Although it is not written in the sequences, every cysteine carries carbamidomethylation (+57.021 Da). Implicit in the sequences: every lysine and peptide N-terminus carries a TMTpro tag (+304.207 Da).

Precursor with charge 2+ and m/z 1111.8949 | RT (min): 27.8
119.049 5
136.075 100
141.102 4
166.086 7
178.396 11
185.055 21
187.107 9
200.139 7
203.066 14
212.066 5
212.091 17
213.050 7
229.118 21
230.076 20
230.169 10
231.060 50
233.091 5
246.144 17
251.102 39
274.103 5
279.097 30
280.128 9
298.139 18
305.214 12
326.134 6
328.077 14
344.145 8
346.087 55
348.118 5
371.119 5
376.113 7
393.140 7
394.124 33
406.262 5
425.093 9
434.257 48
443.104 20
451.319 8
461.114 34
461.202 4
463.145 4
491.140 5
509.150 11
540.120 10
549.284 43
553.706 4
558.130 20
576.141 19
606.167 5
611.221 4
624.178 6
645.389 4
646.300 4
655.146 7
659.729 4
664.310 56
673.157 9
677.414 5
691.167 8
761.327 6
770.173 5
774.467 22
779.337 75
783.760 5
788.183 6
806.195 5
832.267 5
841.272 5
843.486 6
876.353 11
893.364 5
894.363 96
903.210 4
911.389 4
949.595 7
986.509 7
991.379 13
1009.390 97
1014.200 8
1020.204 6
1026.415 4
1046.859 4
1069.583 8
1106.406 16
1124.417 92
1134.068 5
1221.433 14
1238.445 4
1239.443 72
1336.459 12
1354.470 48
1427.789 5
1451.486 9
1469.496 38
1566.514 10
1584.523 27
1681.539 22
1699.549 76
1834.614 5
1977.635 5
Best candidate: EDDDDDDDDDDDYDNL
Confidence: very strong, 99%
Not ruled out: nothing close
PTMs: only the fixed ones | Molecular formula: C80[13C]7H120N18[15N]2O48 | Error: +0.6 ppm | Bonds covered: 13 of 15 | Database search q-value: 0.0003 | Source protein: Transcription initiation factor TFIID subunit 9 (TAF9, Q16594) | Position in protein: 249-264 | Measured neutral mass: 2221.775 Da | Residues whose order the peaks leave open: Y13-D14, N15-L16
What each peak is: y2 (246.144) | b1 (434.257) | b2 (549.284) | b3 (664.310) | b4 (779.337) | b5 (894.363) | b6 (1009.390) | b7 (1124.417) | b8 (1239.443) | b9 (1354.470) | b10 (1469.496) | b11 (1584.523) | b12 (1699.549) | b14 (1977.635) | y2-NH3 (229.118) | y3-NH3 (344.145) | b3-H2O (646.300) | b4-H2O (761.327) | b5-H2O (876.353) | b6-H2O (991.379) | b7-H2O (1106.406) | b8-H2O (1221.433) | b9-H2O (1336.459) | b10-H2O (1451.486) | b11-H2O (1566.514) | b12-H2O (1681.539) | a1 (406.262) | int(DD-CO) (203.066) | int(DN) (230.076) | int(DD) (231.060) | int(DY-CO) (251.102) | int(DY) (279.097) | int(DDD) (346.087) | int(YDN) (393.140) | int(DDY) (394.124) | int(DDDD) (461.114) | int(DDDY) (509.150) | imm Y (136.075) | intact tag (305.214)

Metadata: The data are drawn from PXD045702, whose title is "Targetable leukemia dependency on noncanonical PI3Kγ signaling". The sample under study is from Homo sapiens. Sample conditions: extract: phosphopeptide enrichment (Fe-NTA). Proteolytic enzyme: trypsin. The instrument was Orbitrap Fusion Lumos, and the fragmentation method was HCD.